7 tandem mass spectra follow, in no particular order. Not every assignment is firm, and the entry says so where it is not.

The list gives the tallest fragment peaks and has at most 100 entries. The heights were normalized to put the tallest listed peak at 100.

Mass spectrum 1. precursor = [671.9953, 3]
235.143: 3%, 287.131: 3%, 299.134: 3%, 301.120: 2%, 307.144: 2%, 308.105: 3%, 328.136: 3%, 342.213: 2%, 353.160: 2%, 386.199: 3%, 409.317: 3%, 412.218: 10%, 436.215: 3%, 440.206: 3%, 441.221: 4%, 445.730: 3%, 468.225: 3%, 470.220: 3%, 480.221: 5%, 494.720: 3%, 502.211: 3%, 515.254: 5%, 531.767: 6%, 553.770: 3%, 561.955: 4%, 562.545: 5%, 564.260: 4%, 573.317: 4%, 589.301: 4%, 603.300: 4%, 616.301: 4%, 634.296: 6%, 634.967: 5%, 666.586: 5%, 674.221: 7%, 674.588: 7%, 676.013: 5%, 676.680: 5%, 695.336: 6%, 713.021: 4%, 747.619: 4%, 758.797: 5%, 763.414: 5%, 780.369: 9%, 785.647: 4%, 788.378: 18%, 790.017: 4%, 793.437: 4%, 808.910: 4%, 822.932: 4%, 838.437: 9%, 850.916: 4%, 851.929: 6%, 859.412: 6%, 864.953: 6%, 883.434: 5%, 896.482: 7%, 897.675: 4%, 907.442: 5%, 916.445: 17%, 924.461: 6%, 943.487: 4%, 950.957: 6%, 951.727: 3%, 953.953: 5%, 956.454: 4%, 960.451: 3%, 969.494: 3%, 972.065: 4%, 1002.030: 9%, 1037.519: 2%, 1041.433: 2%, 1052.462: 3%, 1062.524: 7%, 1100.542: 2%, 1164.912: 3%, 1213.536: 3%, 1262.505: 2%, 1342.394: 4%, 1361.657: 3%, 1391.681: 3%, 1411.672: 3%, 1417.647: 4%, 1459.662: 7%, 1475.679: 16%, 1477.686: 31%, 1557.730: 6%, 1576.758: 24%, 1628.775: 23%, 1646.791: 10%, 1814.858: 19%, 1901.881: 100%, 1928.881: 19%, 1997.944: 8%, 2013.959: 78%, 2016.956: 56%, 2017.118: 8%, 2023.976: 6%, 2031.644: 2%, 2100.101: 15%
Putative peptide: IS(-h2o)NAAVSVNDHSALAQFC(cam)K, probable, 90%
Molecular formula: C86H136N26O28S; Precursor error: -4.8 ppm; Protein match: Trifunctional purine biosynthetic protein adenosine-3 (Gart, Q64737); Precursor neutral mass: 2012.964 Da
Fragment ions: 307.144 y2; 564.260 y4-H2O; 616.301 b13-NH3^2; 695.336 y12^2; 788.378 y14^2; 838.437 b9; 850.916 y16-NH3^2; 859.412 y16^2; 907.442 y8-NH3; 916.445 y17^2; 924.461 y8; 950.957 y18^2; 1361.657 b14; 1459.662 y13-NH3; 1557.730 y14-H2O; 1628.775 y15-H2O; 1646.791 y15; 1814.858 y17-NH3

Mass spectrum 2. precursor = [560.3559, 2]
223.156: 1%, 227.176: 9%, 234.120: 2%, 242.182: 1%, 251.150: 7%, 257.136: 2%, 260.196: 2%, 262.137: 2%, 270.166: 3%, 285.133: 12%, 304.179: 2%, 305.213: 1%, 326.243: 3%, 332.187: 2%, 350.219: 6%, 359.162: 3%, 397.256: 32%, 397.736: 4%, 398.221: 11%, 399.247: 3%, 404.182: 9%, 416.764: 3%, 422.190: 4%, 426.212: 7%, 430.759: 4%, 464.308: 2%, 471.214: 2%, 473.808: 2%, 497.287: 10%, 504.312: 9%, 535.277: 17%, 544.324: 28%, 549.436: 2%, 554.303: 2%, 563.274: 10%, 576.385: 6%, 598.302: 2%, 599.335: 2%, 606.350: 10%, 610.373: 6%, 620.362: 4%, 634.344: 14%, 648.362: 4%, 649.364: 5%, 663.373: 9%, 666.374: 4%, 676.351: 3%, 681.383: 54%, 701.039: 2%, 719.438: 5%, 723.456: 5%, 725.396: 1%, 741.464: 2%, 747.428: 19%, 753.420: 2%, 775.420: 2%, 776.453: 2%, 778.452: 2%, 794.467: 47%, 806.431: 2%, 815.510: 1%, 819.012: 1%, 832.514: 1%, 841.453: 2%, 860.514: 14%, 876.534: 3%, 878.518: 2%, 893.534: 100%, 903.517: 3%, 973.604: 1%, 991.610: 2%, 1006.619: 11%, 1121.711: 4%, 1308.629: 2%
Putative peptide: IIVLHFHLK, secure, 99%
Molecular formula: C56H90N14O10; Precursor error: +0.7 ppm; Precursor neutral mass: 1118.697 Da
Fragment ions: 223.156 int LH-CO; 227.176 b2; 251.150 int LH; 260.196 y2; 285.133 int HF; 326.243 b3; 350.219 int VLH; 397.256 y3; 397.736 y6^2; 398.221 int LHF; 422.190 int HFH; 430.759 b7^2; 497.287 int VLHF; 535.277 int LHFH; 544.324 y4; 576.385 b5; 681.383 y5; 723.456 b6; 794.467 y6; 832.514 a7; 860.514 b7; 893.534 y7; 973.604 b8; 1006.619 y8

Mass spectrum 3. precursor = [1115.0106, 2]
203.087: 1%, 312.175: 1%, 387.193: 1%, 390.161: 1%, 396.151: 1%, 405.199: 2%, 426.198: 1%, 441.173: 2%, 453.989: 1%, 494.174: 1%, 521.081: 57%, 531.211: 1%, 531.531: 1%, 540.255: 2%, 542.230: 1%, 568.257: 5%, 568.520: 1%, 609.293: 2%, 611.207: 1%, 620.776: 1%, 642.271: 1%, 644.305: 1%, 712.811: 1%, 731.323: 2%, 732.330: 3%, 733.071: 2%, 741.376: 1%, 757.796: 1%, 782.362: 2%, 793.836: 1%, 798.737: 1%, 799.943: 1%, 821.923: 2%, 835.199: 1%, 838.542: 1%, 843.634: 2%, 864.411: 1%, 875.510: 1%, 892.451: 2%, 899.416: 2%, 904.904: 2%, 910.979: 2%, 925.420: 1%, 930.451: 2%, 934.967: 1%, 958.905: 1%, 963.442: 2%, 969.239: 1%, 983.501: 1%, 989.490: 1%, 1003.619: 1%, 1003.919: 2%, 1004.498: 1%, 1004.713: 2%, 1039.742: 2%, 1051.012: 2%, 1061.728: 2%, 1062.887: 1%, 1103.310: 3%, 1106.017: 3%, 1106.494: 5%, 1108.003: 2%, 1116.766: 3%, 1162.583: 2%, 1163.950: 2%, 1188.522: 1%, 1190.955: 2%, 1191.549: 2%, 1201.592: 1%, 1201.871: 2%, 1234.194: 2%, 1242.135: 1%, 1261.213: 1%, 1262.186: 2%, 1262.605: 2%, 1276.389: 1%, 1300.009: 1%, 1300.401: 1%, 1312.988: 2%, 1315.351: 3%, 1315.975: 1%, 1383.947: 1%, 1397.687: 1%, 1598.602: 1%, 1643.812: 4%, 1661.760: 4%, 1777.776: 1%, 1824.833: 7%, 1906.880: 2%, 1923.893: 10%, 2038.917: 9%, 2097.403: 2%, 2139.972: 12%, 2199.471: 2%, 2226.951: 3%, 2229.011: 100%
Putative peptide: FVDGLM(ox)IHSGDPVNYYVDTA, favoured, 70%; or other, outside chance, 30%
Precursor neutral mass: 2228.007 Da
Fragment ions: 387.193 y4-H2O; 405.199 y4; 568.257 y5; 731.323 y6; 925.420 y17-H2O^2; 1106.017 p-H2O^2; 1106.494 p-NH3^2; 1188.522 b11; 1661.760 b15; 1824.833 b16; 1906.880 b17-NH3; 1923.893 b17; 2038.917 b18; 2139.972 b19; 2229.011 p

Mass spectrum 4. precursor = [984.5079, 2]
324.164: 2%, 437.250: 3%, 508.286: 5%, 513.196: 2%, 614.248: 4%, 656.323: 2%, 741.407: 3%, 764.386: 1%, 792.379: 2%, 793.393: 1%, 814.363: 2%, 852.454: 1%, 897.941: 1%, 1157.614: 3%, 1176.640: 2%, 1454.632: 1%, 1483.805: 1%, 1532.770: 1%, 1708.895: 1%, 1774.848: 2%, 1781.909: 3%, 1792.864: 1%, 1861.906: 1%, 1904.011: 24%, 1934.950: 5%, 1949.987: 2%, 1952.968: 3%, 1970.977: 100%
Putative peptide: SVHIAM(ox)HPQVNIYSVTR, probable, 90%
Molecular formula: C86H138N26O25S; Precursor error: -1.8 ppm; Protein match: Fascin (Fscn1, Q61553); Precursor neutral mass: 1967.001 Da
Fragment ions: 324.164 b3; 437.250 b4; 508.286 b5; 764.386 a7; 792.379 b7; 852.454 y7; 1176.640 y10; 1781.909 y15

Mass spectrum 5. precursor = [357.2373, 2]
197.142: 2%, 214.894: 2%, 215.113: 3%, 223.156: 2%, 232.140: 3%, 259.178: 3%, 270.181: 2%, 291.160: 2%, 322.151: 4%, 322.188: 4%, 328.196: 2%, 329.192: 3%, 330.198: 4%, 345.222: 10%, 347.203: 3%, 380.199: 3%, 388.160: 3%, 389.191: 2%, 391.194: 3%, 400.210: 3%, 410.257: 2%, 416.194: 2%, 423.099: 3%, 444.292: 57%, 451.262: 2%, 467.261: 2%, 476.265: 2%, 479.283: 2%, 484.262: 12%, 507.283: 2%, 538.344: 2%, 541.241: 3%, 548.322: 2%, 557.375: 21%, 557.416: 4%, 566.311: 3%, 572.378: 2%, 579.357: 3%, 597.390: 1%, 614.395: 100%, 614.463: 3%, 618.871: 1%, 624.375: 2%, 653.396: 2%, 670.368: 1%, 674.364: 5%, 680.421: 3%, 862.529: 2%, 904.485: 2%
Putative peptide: VGIVIGR, secure, 99%
Molecular formula: C32H60N10O8; Precursor error: +0.7 ppm; Precursor neutral mass: 712.460 Da
Fragment ions: 215.113 y2-NH3; 232.140 y2; 270.181 b3; 328.196 y3-NH3; 345.222 y3; 444.292 y4; 557.375 y5; 614.395 y6

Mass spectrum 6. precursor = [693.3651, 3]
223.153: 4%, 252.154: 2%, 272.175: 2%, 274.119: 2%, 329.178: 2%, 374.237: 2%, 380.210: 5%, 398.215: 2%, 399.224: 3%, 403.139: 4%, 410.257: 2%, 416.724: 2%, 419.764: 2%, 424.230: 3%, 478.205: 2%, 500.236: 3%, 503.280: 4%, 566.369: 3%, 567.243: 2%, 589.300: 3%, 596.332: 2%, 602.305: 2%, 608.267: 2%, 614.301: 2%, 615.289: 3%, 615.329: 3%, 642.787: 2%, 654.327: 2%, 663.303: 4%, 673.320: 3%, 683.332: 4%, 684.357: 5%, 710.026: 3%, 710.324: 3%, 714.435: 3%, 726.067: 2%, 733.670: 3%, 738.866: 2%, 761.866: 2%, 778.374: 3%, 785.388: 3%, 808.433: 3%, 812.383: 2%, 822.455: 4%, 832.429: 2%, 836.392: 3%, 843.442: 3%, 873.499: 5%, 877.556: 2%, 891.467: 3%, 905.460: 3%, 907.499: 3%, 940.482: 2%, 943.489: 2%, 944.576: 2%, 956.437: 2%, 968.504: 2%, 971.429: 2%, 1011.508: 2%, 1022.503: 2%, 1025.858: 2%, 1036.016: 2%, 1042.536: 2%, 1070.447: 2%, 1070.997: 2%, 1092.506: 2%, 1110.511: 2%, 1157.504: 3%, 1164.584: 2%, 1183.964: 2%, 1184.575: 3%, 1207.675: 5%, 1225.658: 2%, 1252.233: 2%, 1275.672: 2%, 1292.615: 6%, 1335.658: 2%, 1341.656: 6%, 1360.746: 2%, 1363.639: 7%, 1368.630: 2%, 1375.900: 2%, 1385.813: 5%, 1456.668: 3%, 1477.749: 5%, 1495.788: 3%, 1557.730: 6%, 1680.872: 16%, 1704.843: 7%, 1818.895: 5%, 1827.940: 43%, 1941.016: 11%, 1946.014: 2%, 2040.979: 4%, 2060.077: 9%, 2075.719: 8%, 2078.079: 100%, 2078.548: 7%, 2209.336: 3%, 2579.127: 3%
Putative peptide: HIFWGS(-h2o)GSHTLSALVENLK, outside chance, 35%; or HIFWGSGS(-h2o)HTLSALVENLK, outside chance, 35%; or HIFWGSGSHT(-h2o)LSALVENLK, outside chance, 15%; or other, outside chance, 15%
Positional isomers that this scan does not fully resolve.
Protein match: Transferrin receptor protein 1 (Tfrc, Q62351); Precursor neutral mass: 2077.073 Da
Fragment ions for the leading candidate: 223.153 a2; 374.237 y3; 380.210 b3-H2O; 398.215 b3; 503.280 y4; 673.320 b13-H2O^2; 738.866 b14^2; 832.429 y16-NH3^2; 836.392 b8-H2O; 873.499 y8; 905.460 y17-H2O^2; 1092.506 b10; 1207.675 y11-NH3; 1292.615 b12; 1335.658 a13; 1363.639 b13; 1477.749 y15-NH3; 1680.872 y16; 1704.843 b16; 1818.895 b17; 1827.940 y17; 1941.016 y18; 2078.079 p

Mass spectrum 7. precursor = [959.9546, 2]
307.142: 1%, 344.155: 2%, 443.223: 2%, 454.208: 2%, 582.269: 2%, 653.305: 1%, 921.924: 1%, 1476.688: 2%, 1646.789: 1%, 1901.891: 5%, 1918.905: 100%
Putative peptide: SNAAVSVNDHSALAQFC(cam)K, probable, 90%
Molecular formula: C80H127N25O28S; Precursor error: -2.9 ppm; Protein match: Trifunctional purine biosynthetic protein adenosine-3 (Gart, Q64737); Precursor neutral mass: 1917.895 Da
Fragment ions: 307.142 y2; 344.155 b4; 443.223 b5; 454.208 y3; 582.269 y4; 653.305 y5; 1476.688 y13; 1646.789 y15; 1918.905 p

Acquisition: Species: Mus musculus. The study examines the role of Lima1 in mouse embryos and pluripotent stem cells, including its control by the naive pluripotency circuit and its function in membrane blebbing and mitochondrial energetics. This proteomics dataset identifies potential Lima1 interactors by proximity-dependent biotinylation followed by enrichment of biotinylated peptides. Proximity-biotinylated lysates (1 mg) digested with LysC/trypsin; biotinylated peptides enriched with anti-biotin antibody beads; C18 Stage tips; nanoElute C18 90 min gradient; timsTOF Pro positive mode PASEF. The digesting enzyme was trypsin. MS/MS acquired on timsTOF Pro. Processing: isotope clusters collapsed and converted to charge 1; other peaks left as measured.